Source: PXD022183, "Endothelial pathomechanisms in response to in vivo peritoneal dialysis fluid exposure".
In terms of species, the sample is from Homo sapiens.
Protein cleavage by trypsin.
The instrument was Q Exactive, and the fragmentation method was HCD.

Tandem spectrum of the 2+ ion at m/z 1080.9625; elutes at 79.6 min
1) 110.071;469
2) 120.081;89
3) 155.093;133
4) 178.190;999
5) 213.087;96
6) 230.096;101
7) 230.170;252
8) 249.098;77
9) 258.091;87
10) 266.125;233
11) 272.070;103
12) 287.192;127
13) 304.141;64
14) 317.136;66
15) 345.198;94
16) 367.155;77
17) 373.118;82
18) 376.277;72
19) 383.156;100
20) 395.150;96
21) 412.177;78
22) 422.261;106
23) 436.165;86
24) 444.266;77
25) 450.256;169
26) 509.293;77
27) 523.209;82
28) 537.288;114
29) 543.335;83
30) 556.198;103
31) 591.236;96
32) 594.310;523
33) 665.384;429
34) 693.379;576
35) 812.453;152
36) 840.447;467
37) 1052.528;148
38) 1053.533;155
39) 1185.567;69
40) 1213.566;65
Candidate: [TMT6plex]-GYSGVFPDC[Carbamidomethyl]TPC[Carbamidomethyl]HQC[Carbamidomethyl]F (secure)
Modified residues: a TMT 6/10/11-plex tag on the N-terminus, carbamidomethylation on C9, carbamidomethylation on C12 and carbamidomethylation on C15; Chemical formula: C91[13C]4H134N23[15N]O28S3; Monoisotopic mass: 2159.9066 Da; Precursor mass error: +1.8 ppm; Explained intensity: 68%; Bonds covered: 8 of 15; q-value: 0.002; Protein match: Laminin subunit beta-1 (LAMB1, P07942); Protein's organism: Homo sapiens; Residues the ladder does not order: P7-D8, C9-C12, H13-F16
Matched peaks:
mz,ion
110.071,imm. H
120.081,imm. F
213.087,PD internal
230.096,PC[Carbamidomethyl]-CO internal
230.170,tag ion
258.091,PC[Carbamidomethyl] internal
266.125,HQ internal
287.192,b1
373.118,PDC[Carbamidomethyl] internal
395.150,PC[Carbamidomethyl]H internal
422.261,a2
436.165,y3-H2O
450.256,b2
509.293,a3
523.209,PC[Carbamidomethyl]HQ internal
537.288,b3
591.236,y4
594.310,b4
665.384,a5
693.379,b5
812.453,a6
840.447,b6
1052.528,b8
1053.533,b8 isotope